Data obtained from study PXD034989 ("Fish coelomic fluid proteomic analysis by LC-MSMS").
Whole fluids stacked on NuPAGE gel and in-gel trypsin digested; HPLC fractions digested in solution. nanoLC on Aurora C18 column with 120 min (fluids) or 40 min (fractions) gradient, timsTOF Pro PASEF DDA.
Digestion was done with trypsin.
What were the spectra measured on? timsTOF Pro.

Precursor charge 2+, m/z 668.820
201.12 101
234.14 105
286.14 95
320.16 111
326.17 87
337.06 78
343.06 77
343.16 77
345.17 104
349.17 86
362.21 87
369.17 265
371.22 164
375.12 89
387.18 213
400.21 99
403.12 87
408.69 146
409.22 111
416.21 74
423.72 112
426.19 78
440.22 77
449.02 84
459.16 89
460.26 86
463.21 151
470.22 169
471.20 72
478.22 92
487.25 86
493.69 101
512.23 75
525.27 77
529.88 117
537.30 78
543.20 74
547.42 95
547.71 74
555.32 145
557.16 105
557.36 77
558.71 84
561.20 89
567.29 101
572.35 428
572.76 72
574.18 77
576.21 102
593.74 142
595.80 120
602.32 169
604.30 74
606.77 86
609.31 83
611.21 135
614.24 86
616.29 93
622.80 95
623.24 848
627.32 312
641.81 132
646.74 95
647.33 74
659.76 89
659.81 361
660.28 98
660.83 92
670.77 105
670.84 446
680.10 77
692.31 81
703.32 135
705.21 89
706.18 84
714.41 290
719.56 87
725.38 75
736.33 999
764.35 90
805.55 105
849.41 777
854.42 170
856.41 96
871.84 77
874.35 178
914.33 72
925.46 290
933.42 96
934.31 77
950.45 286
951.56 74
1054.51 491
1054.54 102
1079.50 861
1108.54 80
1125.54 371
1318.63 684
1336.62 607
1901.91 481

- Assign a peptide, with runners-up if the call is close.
  EKETILC(cam)NSDK
How sure: 0.95
Close rivals: -

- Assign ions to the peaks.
  - y3, 349.17
- b3-H2O, 369.17
- b3, 387.18
- y7-H2O++, 416.21
- y4, 463.21
- b4-H2O, 470.22
- b4-NH3, 471.20
- y10-NH3++, 595.80
- y10++, 604.30
- y5, 623.24
- precursor-H2O++, 659.81
- b6, 714.41
- y6, 736.33
- y7, 849.41
- b7-H2O, 856.41
- y8-NH3, 933.42
- y8, 950.45
- y9, 1079.50

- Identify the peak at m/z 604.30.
  Identity of m/z 604.30: y10++ - the last 10 residues (KETILCNSDK), charge 2+.

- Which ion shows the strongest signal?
  At m/z 736.33 the ion is y6, which denotes the last 6 residues (LCNSDK), charge 1+.

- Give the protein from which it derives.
  Calsyntenin-2 (EOD39_2572, A0A444U077, Acipenser ruthenus), residues 459 to 469 (shared; other genes: 169).